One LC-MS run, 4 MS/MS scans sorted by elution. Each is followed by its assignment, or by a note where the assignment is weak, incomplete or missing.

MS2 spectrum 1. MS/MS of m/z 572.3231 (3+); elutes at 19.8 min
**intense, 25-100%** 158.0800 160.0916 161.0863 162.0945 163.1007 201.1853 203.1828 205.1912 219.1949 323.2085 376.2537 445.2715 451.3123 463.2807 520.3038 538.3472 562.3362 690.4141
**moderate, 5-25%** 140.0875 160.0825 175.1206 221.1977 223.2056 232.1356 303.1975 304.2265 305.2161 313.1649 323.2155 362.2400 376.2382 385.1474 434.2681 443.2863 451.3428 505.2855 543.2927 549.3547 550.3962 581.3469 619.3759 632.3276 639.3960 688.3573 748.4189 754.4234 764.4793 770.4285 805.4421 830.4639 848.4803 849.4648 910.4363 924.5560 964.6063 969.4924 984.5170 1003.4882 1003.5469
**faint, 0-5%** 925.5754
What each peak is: y1 +K[iTRAQ8plex] at 451.3123, y2 +S at 538.3472, y3 +T at 639.3960, y4 +D at 754.4234, b1 +[iTRAQ8plex]-G at 362.2400, b2 +T at 463.2807, b4 +VQ at 690.4141, b6 +TG at 848.4803, b2-H2O at 445.2715, b6-H2O at 830.4639
Top hit: [iTRAQ8plex]-GTVQTGLDTSK[iTRAQ8plex] - 0.90
Modified residues: an iTRAQ 8-plex tag on the N-terminus and an iTRAQ 8-plex tag on K11 | Calculated mass: 1713.9722 Da | Precursor mass error: -14.4 ppm | Share of listed intensity explained: 20% | Source protein: Perilipin 4 (PLIN4, A0ABI8ARC9) | Neutral mass: 1713.947 Da

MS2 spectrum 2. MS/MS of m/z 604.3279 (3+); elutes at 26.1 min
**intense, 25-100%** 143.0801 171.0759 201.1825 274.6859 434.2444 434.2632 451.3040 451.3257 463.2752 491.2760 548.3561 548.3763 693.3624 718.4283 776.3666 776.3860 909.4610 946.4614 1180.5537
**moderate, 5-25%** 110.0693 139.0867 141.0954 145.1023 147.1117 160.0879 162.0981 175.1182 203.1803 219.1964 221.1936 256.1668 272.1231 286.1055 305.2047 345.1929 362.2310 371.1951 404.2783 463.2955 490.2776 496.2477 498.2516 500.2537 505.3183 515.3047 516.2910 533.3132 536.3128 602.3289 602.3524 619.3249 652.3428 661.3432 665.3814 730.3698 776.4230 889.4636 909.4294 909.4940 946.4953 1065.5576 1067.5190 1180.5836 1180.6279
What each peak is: none made
Top hit: unassigned
Neutral mass: 1809.962 Da

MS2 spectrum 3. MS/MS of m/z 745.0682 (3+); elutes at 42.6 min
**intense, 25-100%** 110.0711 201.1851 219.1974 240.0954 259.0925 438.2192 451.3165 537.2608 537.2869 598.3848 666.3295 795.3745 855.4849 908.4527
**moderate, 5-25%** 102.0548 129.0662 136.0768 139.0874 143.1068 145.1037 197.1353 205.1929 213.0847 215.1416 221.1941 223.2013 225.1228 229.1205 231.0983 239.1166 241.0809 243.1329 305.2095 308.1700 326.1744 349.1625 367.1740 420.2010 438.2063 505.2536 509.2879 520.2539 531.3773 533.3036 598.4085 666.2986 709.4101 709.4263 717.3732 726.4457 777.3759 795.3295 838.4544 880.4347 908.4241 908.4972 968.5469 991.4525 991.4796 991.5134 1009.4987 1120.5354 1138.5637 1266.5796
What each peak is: none made
Top hit: unknown
Neutral mass: 2232.183 Da

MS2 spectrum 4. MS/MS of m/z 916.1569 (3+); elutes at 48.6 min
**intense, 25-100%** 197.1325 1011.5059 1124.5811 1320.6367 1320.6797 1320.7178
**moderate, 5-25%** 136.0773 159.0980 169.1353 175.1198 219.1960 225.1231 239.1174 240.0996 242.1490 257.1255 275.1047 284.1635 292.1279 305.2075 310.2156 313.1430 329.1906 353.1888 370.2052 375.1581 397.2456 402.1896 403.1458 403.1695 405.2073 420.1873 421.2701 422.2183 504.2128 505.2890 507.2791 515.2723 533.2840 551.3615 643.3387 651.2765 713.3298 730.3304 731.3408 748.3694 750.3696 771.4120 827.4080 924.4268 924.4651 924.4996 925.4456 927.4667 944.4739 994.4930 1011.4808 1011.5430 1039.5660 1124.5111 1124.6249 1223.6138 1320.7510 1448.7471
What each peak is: none made
Top hit: none found
Neutral mass: 2745.449 Da

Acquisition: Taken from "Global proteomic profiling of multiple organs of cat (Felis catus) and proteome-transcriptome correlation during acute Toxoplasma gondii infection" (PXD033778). Sample organism: Felis catus. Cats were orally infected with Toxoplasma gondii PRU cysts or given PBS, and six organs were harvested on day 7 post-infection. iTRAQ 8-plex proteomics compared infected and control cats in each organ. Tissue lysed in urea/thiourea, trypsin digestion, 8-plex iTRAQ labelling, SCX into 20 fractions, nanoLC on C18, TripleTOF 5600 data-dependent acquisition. Sample details: time: 7 days post-infection. Enzymatic digestion was performed using trypsin. MS/MS acquired on TripleTOF 5600.